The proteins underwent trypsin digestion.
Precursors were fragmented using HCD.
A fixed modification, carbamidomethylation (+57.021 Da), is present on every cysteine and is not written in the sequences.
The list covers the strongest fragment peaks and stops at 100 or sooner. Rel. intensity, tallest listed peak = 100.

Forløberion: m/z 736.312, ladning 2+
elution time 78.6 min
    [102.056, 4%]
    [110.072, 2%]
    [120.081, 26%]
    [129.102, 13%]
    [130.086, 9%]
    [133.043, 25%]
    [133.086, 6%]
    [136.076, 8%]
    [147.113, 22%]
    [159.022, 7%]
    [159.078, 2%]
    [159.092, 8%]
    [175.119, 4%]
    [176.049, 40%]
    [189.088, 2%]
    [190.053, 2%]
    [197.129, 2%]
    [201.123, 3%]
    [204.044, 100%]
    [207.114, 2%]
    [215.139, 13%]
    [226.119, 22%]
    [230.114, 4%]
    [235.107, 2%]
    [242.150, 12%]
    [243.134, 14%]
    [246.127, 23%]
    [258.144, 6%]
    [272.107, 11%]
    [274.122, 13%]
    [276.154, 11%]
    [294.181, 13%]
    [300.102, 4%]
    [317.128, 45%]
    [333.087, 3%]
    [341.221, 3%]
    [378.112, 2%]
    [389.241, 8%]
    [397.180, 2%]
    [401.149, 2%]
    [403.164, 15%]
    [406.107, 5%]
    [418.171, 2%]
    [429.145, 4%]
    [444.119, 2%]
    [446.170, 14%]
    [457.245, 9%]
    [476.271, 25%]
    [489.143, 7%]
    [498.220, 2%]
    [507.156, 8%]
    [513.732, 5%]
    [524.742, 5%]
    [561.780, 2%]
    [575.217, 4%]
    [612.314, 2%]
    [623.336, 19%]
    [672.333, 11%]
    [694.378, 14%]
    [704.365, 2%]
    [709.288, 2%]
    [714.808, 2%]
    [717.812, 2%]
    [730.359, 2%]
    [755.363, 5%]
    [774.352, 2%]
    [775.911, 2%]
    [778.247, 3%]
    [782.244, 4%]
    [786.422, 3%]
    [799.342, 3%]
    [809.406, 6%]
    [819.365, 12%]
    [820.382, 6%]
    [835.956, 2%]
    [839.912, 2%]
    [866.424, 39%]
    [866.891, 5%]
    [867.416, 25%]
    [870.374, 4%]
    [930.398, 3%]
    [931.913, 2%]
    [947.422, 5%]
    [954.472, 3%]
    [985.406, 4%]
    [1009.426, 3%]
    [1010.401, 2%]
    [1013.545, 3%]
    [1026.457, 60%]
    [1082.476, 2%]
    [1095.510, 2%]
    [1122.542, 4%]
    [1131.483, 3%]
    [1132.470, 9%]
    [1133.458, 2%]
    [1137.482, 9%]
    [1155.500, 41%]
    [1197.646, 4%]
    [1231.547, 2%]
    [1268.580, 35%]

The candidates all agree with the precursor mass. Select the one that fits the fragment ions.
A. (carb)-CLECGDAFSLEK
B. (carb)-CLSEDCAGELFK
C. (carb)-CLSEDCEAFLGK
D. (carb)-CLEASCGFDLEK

Best fit: A
Totals of matched b and y ions: 16 for A, 6 for B, 5 for C and 10 for D.

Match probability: 0.99
Annotation: Imm-E at 102.056; Imm-F at 120.081; y1-H2O at 129.102; y1-NH3 at 130.086; Imm-C(cam) at 133.043; y1 at 147.113; a1 at 176.049; int. SL at 201.123; b1 at 204.044; int. FS-CO at 207.114; int. LE-CO at 215.139; int. FS at 235.107; int. LE at 243.134; y2-H2O at 258.144; y2 at 276.154; b2 at 317.128; int. CGD at 333.087; y3 at 389.241; int. LEC at 403.164; a3 at 418.171; b3 at 446.170; y4 at 476.271; y9^2+ at 513.732; y5 at 623.336; y6 at 694.378; b6 at 778.247; y7 at 809.406; y8 at 866.424; y9-NH3 at 1009.426; y9 at 1026.457; y10-H2O at 1137.482; y10 at 1155.500; y11 at 1268.580